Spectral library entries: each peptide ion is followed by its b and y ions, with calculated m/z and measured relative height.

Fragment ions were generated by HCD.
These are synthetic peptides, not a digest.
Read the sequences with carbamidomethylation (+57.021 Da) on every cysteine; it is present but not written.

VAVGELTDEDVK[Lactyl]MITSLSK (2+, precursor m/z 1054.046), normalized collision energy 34
147.113	30	y1
171.113	100	b2
234.145	55	y2
270.181	20	b3
327.203	12	b4
347.229	32	y3
434.261	49	y4
456.245	28	b5
535.309	91	y5
648.393	53	y6
779.433	55	y7
979.549	46	y8
1078.618	36	y9
1193.645	38	y10
1322.687	44	y11
1437.714	49	y12
1538.762	56	y13
1651.846	16	y14

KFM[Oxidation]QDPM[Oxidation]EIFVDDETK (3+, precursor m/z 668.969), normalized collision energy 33
147.113	19	y1
248.160	19	y2
333.649	7	b5(2+)
377.203	8	y3
382.176	20	b6(2+)
427.201	5	y7(2+)
455.694	11	b7(2+)
492.230	18	y4
520.215	6	b8(2+)
607.257	32	y5
666.292	77	b5
670.308	5	y11(2+)
706.325	43	y6
763.344	14	b6
853.394	100	y7
910.380	17	b7
966.478	18	y8
1039.422	28	b8
1095.520	18	y9
1152.506	5	b9

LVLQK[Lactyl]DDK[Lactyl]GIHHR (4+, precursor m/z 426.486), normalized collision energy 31
156.593	1	y2(2+)
175.119	94	y1
188.112	1	y4(3+)
213.160	73	b2
225.122	15	y3(2+)
281.664	2	y4(2+)
310.175	20	y5(2+)
312.178	57	y2
326.244	16	b3
327.713	1	b5(2+)
350.509	1	y8(3+)
381.208	18	b9(3+)
410.233	81	y6(2+)
417.214	13	y9(3+)
449.237	46	y3
454.302	19	b4
467.746	70	y7(2+)
497.595	10	y11(3+)
525.260	100	y8(2+)
562.321	5	y4
619.342	48	y5
625.318	65	y9(2+)
689.347	16	y10(2+)
819.458	13	y6

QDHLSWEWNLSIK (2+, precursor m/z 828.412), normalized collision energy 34
147.113	59	y1
244.093	7	b2
260.197	37	y2
347.229	62	y3
381.152	86	b3
448.698	2	b7(2+)
460.313	28	y4
494.236	22	b4
541.738	3	b8(2+)
574.356	29	y5
581.268	16	b5
598.760	6	b9(2+)
706.870	19	y11(2+)
760.435	33	y6
767.347	7	b6
889.478	29	y7
896.390	24	b7
1075.557	32	y8
1082.469	11	b8
1162.589	100	y9
1196.512	8	b9
1275.673	33	y10
1309.596	2	b10
1396.628	4	b11
1412.732	7	y11

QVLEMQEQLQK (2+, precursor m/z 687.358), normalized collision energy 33
147.113	56	y1
228.134	87	b2
275.171	39	y2
341.218	70	b3
388.255	39	y3
452.731	4	y7(2+)
470.261	6	b4
516.314	19	y4
645.357	31	y5
773.415	26	y6
904.456	100	y7
1033.498	55	y8
1099.545	5	b9
1146.582	76	y9
1227.604	4	b10

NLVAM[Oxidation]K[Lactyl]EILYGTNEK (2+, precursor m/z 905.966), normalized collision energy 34
147.113	30	y1
228.134	100	b2
276.155	7	y2
327.203	74	b3
390.198	20	y3
398.240	10	b4
491.246	12	y4
548.267	55	y5
711.331	74	y6
824.415	54	y7
937.499	47	y8
1066.542	45	y9
1266.658	38	y10
1413.693	13	y11
1421.734	28	b12
1484.730	24	y12
1583.799	11	y13

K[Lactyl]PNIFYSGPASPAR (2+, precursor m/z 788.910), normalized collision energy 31
175.119	83	y1
246.156	2	y2
298.176	43	b2
328.180	2	y7(2+)
343.209	18	y3
412.219	37	b3
525.303	22	b4
538.774	11	b9(2+)
574.293	13	b10(2+)
583.304	5	y11(2+)
598.331	21	y6
640.325	3	y12(2+)
655.352	19	y7
672.372	2	b5
688.852	4	y13(2+)
742.384	32	y8
835.435	1	b6
905.448	54	y9
922.467	6	b7
1052.516	100	y10
1076.541	6	b9
1165.600	19	y11
1234.610	1	b11
1279.643	6	y12
1376.696	15	y13

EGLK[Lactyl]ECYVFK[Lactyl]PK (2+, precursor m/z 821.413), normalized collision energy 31
147.113	66	y1
187.071	22	b2
244.166	100	y2
300.155	70	b3
444.282	59	y3
571.781	22	y8(2+)
591.350	40	y4
599.776	15	b9(2+)
671.839	4	y9(2+)
690.419	38	y5
789.345	4	b6
853.482	32	y6
952.408	1	b7
1142.555	15	y8

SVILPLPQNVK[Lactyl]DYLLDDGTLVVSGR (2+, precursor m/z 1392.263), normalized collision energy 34
175.119	28	y1
187.108	71	b2
232.140	10	y2
300.192	100	b3
319.172	32	y3
418.241	30	y4
510.329	15	b5
517.309	11	y5
630.393	10	y6
788.462	79	y8
903.489	32	y9
1018.516	30	y10
1081.060	13	y19(2+)
1131.600	31	y11
1244.684	25	y12
1407.748	41	y13
1522.775	22	y14
1722.891	37	y15
1821.959	10	y16

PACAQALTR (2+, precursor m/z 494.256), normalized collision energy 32
169.097	65	b2
175.119	17	y1
276.167	11	y2
294.677	1	y5(2+)
329.128	32	b3
389.251	8	y3
400.165	9	b4
410.211	7	y7(2+)
445.729	1	y8(2+)
460.288	24	y4
528.224	4	b5
588.346	36	y5
599.261	2	b6
659.383	58	y6
712.345	2	b7
813.392	1	b8
819.414	100	y7
890.451	79	y8